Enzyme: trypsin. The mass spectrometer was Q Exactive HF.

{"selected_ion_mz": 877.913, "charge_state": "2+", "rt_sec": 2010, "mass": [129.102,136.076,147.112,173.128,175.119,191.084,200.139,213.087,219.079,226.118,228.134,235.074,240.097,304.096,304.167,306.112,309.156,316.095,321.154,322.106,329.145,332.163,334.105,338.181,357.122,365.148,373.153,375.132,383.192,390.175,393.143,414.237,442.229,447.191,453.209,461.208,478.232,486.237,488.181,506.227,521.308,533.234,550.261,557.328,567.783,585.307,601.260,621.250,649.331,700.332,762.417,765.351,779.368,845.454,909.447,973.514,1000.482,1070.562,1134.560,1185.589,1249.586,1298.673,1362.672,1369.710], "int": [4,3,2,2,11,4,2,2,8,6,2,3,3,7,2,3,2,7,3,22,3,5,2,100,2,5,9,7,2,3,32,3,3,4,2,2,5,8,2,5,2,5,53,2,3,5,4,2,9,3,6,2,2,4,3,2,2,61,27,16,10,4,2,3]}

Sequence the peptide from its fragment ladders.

Given a precursor m/z of 877.913 and a charge of 2+, the neutral mass equals 1753.811 Da.

Reading the y ions from the C-terminus, with water plus a proton (19.018) as the start:
y1 175.119: +156.101 = R
y2 338.181: +163.062 = Y
y3 453.209: +115.028 = D
y4 550.261: +97.052 = P
y5 649.331: +99.070 = V
y6 762.417: +113.086 = L/I
y7 909.447: +147.030 = M(+15.99)
y9 1134.560: +225.113 = a mass that would fit P + Q
y10 1249.586: +115.026 = D
y11 1362.672: +113.086 = L/I
Whole peptide (MH+) minus the last y ion: 392.15 = a gap, left open

The b ions, taken from the N-terminus, build up from a proton (1.007):
b(n) 322.106: +321.099 = a gap, left open
b(n) 393.143: +71.037 = A
b(n) 506.227: +113.084 = L/I
b(n) 621.250: +115.023 = D

These singly charged ions give only part of the sequence: <gap 321.099>ALD<gap 225.113>M[Oxidation]LVPDYR. I and L are not distinguished.

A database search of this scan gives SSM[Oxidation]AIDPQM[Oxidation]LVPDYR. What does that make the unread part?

- SSM[Oxidation]: calculated 321.099, observed 321.099
- PQ: calculated 225.111, observed 225.113
Total: 1753.802 Da calculated, 1753.811 Da from the precursor.

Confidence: strong
Explained peaks: y2 = 338.18, y9-CH4SO = 1070.56, y4 = 550.26, b4 = 393.14, y9 = 1134.56, b3 = 322.11, y10-CH4SO = 1185.59, y1 = 175.12, y10 = 1249.59, internal PQM[Oxidation] = 373.15, y5 = 649.33, internal M[Oxidation]A = 219.08, internal PQM[Oxidation]L = 486.24, b3-H2O = 304.10, b4-H2O = 375.13, internal PQ = 226.12, y6 = 762.42, internal PQM[Oxidation]LV = 585.31, a5 = 478.23, a4 = 365.15, y4-NH3 = 533.23, internal M[Oxidation]AI = 332.16, b5 = 506.23, y7-CH4SO = 845.45, internal M[Oxidation]AID = 447.19, internal M[Oxidation]A-CO = 191.08, y11-CH4SO = 1298.67, imm. Y = 136.08, y2-NH3 = 321.15, y7 = 909.45, b4-CH4SO = 329.15, internal SM[Oxidation]A = 306.11, internal SM[Oxidation] = 235.07, y12-CH4SO = 1369.71, b5-CH4SO = 442.23, y9^2 = 567.78, y11 = 1362.67, y3 = 453.21, internal DPQM[Oxidation] = 488.18, internal DP = 213.09, b6 = 621.25, y8-CH4SO = 973.51